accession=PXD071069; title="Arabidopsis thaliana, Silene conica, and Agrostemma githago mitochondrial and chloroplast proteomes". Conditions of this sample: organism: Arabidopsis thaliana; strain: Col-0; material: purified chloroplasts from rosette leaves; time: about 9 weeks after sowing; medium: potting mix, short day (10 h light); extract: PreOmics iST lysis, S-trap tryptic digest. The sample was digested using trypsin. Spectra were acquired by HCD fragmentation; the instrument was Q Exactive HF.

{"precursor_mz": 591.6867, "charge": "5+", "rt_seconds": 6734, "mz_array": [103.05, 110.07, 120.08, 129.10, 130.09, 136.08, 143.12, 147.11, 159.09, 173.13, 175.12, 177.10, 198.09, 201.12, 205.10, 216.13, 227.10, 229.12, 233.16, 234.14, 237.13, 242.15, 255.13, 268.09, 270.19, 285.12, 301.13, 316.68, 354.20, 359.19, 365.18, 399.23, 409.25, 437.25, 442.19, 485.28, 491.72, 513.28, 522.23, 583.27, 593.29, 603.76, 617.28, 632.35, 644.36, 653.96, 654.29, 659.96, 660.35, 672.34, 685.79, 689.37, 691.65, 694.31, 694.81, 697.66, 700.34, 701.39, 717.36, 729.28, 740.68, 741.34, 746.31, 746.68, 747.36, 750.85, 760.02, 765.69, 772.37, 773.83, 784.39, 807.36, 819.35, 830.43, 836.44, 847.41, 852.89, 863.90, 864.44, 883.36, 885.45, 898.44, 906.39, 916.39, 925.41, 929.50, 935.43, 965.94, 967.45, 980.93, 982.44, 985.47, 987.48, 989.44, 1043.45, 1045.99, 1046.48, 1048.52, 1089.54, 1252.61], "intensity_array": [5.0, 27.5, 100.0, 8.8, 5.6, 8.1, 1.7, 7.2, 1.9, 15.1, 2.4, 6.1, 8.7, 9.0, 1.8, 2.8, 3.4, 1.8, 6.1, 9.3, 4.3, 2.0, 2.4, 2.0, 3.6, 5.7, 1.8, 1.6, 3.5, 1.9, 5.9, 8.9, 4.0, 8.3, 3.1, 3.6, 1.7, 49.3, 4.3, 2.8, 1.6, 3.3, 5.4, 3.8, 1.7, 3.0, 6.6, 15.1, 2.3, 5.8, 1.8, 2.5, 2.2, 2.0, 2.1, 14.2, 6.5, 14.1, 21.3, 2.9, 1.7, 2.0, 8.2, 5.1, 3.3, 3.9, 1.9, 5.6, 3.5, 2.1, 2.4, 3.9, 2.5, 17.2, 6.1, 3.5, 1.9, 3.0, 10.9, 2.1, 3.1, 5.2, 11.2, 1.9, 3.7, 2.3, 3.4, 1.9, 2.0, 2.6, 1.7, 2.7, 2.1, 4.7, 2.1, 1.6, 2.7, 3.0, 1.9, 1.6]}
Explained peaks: immonium H = 110.07, immonium F = 120.08, y1-H2O = 129.10, y1-NH3 = 130.09, immonium Y = 136.08, y1 = 147.11, int. FG-CO = 177.10, int. FG = 205.10, y2-H2O = 216.13, int. PE = 227.10, y2 = 234.14, int. IQ = 242.15, b2 = 270.19, int. YH = 301.13, b6++ = 359.19, y3 = 365.18, b3 = 399.23, a4 = 485.28, b4 = 513.28, y9++ = 522.23, y10++ = 603.76, y16+++ = 617.28, a5 = 632.35, y17+++ = 659.96, b5 = 660.35, a6 = 689.37, y18+++ = 697.66, b6-NH3 = 700.34, b6 = 717.36, y19+++ = 746.68, y20+++ = 765.69, y14++ = 773.83, a7 = 836.44, b7-NH3 = 847.41, b7 = 864.44, y8 = 906.39, y16++ = 925.41, y17-NH3++ = 980.93, precursor+++ = 985.47, y17++ = 989.44, y9 = 1043.45, y18++ = 1045.99
Proposed sequence: RLENFGFIQFRPGGEYHSNNPEMSK
Match probability: 0.99
Modifications: none | Formula: C131H192N38O39S | Calculated mass: 2953.3930 Da | Error: +1.4 ppm | Bonds covered: 15 of 24 | Observed mass: 2953.397 Da